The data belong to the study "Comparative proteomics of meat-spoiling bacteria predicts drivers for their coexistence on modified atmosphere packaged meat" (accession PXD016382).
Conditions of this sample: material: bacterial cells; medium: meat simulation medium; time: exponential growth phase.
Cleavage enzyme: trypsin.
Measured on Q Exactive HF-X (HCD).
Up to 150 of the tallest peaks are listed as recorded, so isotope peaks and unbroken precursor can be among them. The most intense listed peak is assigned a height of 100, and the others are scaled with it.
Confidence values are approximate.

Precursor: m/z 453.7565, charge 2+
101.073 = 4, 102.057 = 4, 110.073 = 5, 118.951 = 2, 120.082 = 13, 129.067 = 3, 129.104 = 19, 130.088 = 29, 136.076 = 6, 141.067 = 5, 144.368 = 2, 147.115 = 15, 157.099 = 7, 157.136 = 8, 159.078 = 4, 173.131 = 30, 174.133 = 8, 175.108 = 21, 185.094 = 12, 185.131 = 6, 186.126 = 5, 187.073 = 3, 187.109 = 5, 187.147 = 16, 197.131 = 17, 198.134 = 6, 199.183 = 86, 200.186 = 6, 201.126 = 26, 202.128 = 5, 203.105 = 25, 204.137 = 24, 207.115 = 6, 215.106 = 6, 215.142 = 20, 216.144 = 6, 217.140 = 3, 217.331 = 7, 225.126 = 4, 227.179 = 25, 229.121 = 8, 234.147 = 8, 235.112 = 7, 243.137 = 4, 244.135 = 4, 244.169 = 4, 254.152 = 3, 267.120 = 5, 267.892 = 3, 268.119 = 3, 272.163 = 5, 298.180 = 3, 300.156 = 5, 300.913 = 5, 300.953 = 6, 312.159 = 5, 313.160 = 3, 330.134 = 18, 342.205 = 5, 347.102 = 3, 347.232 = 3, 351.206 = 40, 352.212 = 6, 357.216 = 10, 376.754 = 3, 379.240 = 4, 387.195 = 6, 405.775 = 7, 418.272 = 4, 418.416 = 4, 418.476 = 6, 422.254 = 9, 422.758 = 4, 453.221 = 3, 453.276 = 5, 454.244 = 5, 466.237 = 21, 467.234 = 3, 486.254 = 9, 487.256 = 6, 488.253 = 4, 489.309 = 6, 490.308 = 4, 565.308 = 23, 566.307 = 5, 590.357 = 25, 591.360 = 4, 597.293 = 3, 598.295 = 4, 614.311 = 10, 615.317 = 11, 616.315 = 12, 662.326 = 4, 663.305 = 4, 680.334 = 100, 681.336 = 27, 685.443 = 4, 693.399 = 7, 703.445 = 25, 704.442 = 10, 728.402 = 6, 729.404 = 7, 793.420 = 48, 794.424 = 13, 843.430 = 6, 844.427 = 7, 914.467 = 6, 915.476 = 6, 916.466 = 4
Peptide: ILDVDFGK (confidence 0.99)
PTMs: none
Theoretical neutral mass: 905.4858 Da
Precursor error: +13.9 ppm
Matched intensity: 50%
Precursor neutral mass: 905.498 Da
Peak assignments:
680.334,y6
199.183,a2
793.420,y7
351.206,y3
130.088,y1-17
681.336,y6 iso1
201.126,int LD-28
227.179,b2
204.137,y2
565.308,y5
466.237,y4
129.104,y1-18
330.134,int DVD
147.115,y1
120.082,immonium F
794.424,y7 iso1
229.121,int LD
200.186,a2 iso1
215.106,int DV
352.212,y3 iso1
202.128,int LD-28 iso1
566.307,y5 iso1
187.109,y2-17
342.205,b3
186.126,y2-18
662.326,y6-18
663.305,y6-17